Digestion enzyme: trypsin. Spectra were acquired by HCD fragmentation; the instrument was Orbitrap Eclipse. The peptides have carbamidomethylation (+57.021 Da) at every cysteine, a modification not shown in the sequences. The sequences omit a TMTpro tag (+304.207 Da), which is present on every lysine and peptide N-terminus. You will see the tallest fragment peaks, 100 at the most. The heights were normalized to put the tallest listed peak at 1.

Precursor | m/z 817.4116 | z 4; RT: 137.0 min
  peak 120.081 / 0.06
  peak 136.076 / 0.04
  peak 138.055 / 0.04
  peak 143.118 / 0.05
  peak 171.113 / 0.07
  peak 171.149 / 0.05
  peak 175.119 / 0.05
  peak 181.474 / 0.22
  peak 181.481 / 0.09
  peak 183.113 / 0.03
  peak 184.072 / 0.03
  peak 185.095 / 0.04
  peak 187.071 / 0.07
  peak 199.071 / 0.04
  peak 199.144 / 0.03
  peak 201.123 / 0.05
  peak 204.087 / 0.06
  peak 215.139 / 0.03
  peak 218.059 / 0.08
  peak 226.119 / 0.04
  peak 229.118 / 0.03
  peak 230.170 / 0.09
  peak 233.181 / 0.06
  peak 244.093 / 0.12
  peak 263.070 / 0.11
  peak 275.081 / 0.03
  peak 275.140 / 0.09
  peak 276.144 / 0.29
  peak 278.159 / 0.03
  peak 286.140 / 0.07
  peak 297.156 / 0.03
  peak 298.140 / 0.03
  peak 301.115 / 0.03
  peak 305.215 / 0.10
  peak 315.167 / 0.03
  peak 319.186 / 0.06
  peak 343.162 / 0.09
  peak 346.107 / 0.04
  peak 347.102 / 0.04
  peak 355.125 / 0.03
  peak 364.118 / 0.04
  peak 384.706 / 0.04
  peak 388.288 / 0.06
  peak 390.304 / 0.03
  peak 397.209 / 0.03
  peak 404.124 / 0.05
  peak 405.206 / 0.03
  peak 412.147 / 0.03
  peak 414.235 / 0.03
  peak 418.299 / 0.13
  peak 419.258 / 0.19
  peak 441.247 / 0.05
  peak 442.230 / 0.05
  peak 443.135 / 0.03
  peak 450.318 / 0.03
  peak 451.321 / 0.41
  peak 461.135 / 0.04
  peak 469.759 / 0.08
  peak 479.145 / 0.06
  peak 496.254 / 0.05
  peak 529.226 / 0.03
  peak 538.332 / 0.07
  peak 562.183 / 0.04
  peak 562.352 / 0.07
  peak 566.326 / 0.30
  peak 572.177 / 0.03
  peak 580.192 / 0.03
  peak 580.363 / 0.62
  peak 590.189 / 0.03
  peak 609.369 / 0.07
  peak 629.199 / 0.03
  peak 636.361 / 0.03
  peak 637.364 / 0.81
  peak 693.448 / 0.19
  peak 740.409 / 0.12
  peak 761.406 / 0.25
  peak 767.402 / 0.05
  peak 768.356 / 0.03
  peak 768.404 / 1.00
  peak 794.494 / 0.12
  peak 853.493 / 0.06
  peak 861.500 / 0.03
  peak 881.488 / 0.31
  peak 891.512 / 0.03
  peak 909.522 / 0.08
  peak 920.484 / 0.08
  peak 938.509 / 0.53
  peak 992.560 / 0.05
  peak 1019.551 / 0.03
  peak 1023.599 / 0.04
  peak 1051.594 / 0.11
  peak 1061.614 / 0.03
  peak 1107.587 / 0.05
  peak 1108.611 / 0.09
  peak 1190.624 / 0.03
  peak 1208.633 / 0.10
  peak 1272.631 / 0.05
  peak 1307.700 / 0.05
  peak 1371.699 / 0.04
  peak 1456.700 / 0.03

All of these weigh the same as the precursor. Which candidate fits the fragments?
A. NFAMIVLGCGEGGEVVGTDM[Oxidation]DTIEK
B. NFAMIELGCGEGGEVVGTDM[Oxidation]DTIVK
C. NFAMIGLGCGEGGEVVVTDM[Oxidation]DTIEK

Answer: C
Matched b and y ion counts: 11 for A, 6 for B and 15 for C.

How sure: very high
Peaks accounted for:
- immonium F, 120.08
- int IG-CO, 143.12
- int IG, 171.11
- int VV-CO, 171.15
- int VT-H2O, 183.11
- int GE, 187.07
- int VV, 199.14
- int VT, 201.12
- int TI, 215.14
- int GC, 218.06
- int EV, 229.12
- int GEG, 244.09
- int DM[Oxidation], 263.07
- int GCG, 275.08
- int GEV, 286.14
- int GEGG, 301.12
- intact tag, 305.22
- int GGEV, 343.16
- int TDM[Oxidation]-H2O, 346.11
- int CGE, 347.10
- int TDM[Oxidation], 364.12
- int GCGE, 404.12
- b1, 419.26
- y1, 451.32
- int TDM[Oxidation]D, 479.15
- a2, 538.33
- y2-H2O, 562.35
- b2, 566.33
- y2, 580.36
- a3, 609.37
- b3, 637.36
- y3, 693.45
- a4, 740.41
- b4, 768.40
- y4, 794.49
- a5, 853.49
- b5, 881.49
- y5-H2O, 891.51
- y5, 909.52
- b6, 938.51
- y6-CH4SO, 992.56
- a7, 1023.60
- b7, 1051.59
- y7-CH4SO, 1107.59
- b8, 1108.61
- y8-CH4SO, 1208.63
- y8, 1272.63
- y9-CH4SO, 1307.70
- y9, 1371.70